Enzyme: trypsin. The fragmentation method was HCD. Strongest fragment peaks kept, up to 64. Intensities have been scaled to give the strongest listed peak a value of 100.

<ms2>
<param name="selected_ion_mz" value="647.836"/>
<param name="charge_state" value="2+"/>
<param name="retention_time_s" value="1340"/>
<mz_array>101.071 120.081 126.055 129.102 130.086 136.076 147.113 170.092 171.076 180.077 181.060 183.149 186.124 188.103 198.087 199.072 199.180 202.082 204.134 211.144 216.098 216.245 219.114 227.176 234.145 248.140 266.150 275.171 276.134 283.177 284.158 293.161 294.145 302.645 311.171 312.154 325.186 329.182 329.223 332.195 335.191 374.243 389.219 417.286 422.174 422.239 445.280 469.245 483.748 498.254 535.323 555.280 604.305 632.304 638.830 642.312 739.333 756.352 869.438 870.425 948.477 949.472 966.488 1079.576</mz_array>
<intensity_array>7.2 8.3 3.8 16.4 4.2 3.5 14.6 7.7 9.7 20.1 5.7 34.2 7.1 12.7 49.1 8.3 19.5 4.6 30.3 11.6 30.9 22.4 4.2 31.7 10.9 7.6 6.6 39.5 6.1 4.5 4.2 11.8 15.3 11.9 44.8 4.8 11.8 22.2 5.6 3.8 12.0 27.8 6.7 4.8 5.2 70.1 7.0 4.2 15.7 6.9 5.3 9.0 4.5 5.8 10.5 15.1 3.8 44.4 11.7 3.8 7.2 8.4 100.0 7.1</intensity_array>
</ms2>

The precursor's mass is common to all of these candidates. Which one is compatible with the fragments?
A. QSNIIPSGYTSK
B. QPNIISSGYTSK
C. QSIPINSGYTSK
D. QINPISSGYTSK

Result: C, QSIPINSGYTSK. Tally of matched b and y ions: 8 for A, 6 for B, 13 for C and 6 for D.

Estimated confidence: 99%
Identified fragments: y9 at 966.488 | b2-H2O at 198.087 | b3-H2O at 311.171 | y7 at 756.352 | internal-IP-CO at 183.149 | b2 at 216.098 | b3 at 329.182 | y1-H2O at 129.102 | y9²⁺ at 483.748 | y6 at 642.312 | y1 at 147.113 | a2 at 188.103 | y3 at 335.191 | internal-PIN at 325.186 | y8 at 869.438 | internal-IP at 211.144 | y2 at 234.145 | precursor-H2O²⁺ at 638.830 | y5 at 555.280 | y9-H2O iso1 at 949.472 | b2-NH3 at 199.072 | a1 at 101.071 | y9-H2O at 948.477 | y10 at 1079.576 | y4 at 498.254 | internal-PINSGY at 632.304 | b3-NH3 at 312.154 | internal-NS at 202.082 | y1-NH3 at 130.086 | y7-NH3 at 739.333 | imm Y at 136.076